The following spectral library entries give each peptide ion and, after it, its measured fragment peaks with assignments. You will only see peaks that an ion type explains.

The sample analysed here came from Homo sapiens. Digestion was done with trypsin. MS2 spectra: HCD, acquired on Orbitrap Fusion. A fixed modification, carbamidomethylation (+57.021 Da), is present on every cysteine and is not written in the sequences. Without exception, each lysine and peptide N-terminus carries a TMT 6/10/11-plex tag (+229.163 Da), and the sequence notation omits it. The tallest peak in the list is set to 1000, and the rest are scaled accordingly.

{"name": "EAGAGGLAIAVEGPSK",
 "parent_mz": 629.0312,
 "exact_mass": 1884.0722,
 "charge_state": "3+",
 "MZ": [143.117, 157.133, 171.112, 185.128, 229.117, 230.169, 256.164, 280.684, 286.138, 300.153, 309.194, 359.211, 376.275, 430.251, 463.308, 487.271, 558.307, 560.360, 599.371, 615.326, 617.380, 672.350, 746.422, 757.435, 785.433, 845.494, 856.471, 916.526, 969.554, 1040.588],
 "relInt": [87, 51, 68, 60, 31, 164, 16, 125, 17, 27, 32, 39, 178, 30, 203, 31, 47, 407, 20, 56, 694, 772, 305, 76, 500, 93, 1000, 73, 101, 78],
 "label": ["int GL-CO", "int LA-CO", "int GL", "int LA", "int VE", "cleaved tag", "int AIA", "y3++", "int VEG", "int AVE", "y4++", "b1+", "y1+", "b2+", "y2+", "b3+", "b4+", "y3+", "y4-H2O+", "b5+", "y4+", "b6+", "y5+", "a7+", "b7+", "y6+", "b8+", "y7+", "b9+", "b10+"]}
Match confidence: 99%